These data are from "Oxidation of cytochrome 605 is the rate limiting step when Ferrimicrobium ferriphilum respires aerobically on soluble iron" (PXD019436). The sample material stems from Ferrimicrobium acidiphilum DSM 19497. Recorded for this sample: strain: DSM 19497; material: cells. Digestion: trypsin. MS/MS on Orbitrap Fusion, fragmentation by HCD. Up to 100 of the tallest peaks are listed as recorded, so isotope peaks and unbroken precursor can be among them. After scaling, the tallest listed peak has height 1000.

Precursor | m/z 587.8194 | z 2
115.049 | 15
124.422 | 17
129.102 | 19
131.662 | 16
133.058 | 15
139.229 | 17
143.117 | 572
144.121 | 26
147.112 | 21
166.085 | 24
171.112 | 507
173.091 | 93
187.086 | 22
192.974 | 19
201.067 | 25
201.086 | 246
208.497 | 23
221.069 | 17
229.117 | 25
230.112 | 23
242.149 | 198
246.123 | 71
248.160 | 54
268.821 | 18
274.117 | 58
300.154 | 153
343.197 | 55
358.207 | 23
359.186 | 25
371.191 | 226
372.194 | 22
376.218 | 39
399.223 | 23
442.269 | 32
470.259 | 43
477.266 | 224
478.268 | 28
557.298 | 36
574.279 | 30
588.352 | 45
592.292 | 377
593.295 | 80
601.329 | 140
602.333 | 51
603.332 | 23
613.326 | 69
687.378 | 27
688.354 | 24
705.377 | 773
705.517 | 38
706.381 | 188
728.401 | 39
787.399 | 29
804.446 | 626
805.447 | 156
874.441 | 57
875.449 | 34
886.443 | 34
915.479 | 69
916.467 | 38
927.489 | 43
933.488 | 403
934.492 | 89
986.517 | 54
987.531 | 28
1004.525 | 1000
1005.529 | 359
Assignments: 147.112: y1, 248.160: y2, 376.218: y3, 477.266: y4, 592.292: y5, 705.377: y6, 804.446: y7, 933.488: y8, 1004.525: y9, 171.112: b2, 242.149: b3, 371.191: b4, 470.259: b5, 129.102: y1-H2O, 358.207: y3-H2O, 574.279: y5-H2O, 688.354: y6-NH3, 915.479: y8-H2O, 916.467: y8-NH3, 986.517: y9-H2O, 143.117: a2, 343.197: a4, 173.091: AE-CO internal, 201.086: AE internal, 229.117: EV internal, 230.112: TQ internal, 300.154: VAE internal, 399.223: VAEV internal, 144.121: a2 13C, 372.194: b4 13C, 478.268: y4 13C, 593.295: y5 13C, 706.381: y6 13C, 805.447: y7 13C, 934.492: y8 13C, 1005.529: y9 13C
Peptide matches:
- AVAEVIDTQTK 0.99
Precursor error: +0.1 ppm; Protein: Uncharacterized protein (FEAC_09450, A0A0D8FVC6); Residues: 125-135; Organism: Ferrimicrobium acidiphilum; Precursor neutral mass: 1173.624 Da; Peptide ends: one end was not made by the enzyme; Residues the ladder does not order: A1-V2